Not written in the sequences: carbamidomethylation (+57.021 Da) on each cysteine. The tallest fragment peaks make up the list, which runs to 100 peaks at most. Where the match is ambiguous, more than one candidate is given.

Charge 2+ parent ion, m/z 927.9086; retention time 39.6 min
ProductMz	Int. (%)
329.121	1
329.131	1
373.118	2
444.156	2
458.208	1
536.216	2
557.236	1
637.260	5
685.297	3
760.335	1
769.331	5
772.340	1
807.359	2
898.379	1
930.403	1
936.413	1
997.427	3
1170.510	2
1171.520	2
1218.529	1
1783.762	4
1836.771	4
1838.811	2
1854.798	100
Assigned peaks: 536.216 = y4 | 637.260 = y5 +T | 807.359 = y7 +AV | 936.413 = y8 +E | 1170.510 = y10 +SF | 1783.762 = y15 | 329.131 = b3 +APC | 444.156 = b4 +D | 557.236 = b5 +L | 685.297 = b6 +Q | 772.340 = b7 +S | 1218.529 = b11 | 1854.798 = parent | 1171.520 = y10 M+1
Leading candidate: APCDLQSFEAVTMDDR
Conf.: almost certain, 99%
Modified residues: only the fixed ones; Precursor error: +5.5 ppm; Backbone bonds with an ion: 10 of 15; Protein's organism: Caulobacter vibrioides; Order not shown by the fragments: P2-C3, A10-V11, M13-R16

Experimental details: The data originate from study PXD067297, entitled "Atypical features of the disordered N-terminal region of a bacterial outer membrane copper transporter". The biological source of the sample is Caulobacter vibrioides NA1000. The sample was digested using trypsin. The instrument in this experiment was timsTOF Pro.